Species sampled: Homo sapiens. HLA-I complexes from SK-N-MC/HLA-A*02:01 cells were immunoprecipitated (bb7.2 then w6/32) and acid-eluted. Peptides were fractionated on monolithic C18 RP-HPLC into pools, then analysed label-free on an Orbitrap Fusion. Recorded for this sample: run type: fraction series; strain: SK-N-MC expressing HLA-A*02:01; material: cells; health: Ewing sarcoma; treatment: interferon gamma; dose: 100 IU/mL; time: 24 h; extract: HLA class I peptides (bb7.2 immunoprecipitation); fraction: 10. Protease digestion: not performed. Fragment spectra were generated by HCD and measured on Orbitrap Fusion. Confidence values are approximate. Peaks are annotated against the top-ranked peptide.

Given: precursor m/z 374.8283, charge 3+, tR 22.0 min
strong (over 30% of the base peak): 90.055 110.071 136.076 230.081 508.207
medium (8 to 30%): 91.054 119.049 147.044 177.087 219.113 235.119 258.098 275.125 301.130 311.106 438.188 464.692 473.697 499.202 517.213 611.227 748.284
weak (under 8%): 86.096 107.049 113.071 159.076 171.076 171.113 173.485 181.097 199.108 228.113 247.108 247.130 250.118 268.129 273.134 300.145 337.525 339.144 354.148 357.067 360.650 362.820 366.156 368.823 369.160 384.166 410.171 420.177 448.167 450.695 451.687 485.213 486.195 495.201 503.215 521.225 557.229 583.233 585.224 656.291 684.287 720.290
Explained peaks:
mz,ion
90.06,y1
177.09,y2
311.11,b2
611.23,b4
748.28,b5
473.70,b7++
517.21,b8++
159.08,y2-H2O
247.11,b2-CH4SO
410.17,b3-CH4SO
684.29,b5-CH4SO
464.69,b7-H2O++
508.21,b8-H2O++
583.23,a4
720.29,a5
368.82,precursor-H2O+++
171.11,internal PT-CO
181.10,internal PT-H2O
199.11,internal PT
235.12,internal HP
247.13,internal HH-CO
273.13,internal YH-CO
275.13,internal HH
301.13,internal YH
438.19,internal YHH
448.17,internal M(+15.99)YH
585.22,internal M(+15.99)YHH
110.07,H immonium
136.08,Y immonium
369.16,precursor-H2O+++ 13C
Suggested sequence: YM(+15.99)YHHPTSA
P(correct): 0.98
Alternative assignments: none
Modifications: oxidation on M2
Calculated mass: 1121.4600 Da
Error: +2.7 ppm
Explained intensity: 69%
Backbone bonds with an ion: 5 of 8
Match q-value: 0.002
Protein: Plexin domain-containing protein 2 (PLXDC2, Q6UX71)
Protein positions: 476-484
Organism: Homo sapiens
Precursor neutral mass: 1121.463 Da